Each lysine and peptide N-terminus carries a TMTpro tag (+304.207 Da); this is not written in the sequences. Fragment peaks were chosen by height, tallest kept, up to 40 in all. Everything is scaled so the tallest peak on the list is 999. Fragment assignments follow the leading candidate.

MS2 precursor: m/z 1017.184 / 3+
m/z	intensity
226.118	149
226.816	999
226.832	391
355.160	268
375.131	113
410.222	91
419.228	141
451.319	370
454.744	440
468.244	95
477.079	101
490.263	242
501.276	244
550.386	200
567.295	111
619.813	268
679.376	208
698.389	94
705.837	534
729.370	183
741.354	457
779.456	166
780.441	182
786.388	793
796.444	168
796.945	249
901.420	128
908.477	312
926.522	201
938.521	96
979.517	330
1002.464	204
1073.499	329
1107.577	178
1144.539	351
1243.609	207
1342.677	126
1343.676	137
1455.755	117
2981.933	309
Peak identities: 786.39 is y7+, 1144.54 is y11+, 979.52 is b7+, 1073.50 is y10+, 908.48 is b6+, 501.28 is y4+, 679.38 is b3+, 1243.61 is y12+, 1002.46 is y9+, 729.37 is y6+, 1107.58 is b8+, 1343.68 is y13+ isotope, 901.42 is y8+, 1342.68 is y13+, 1455.76 is y14+, 375.13 is int. QMD
ID: NM[Oxidation]ITGAAQMDGAILVVAATDGPMPQTR, 0.99
Modifications: oxidation on M2 | Theoretical neutral mass: 3048.5367 Da | Share of listed intensity explained: 39% | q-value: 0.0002

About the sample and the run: The digesting enzyme was trypsin. The spectra were recorded on Orbitrap Fusion Lumos.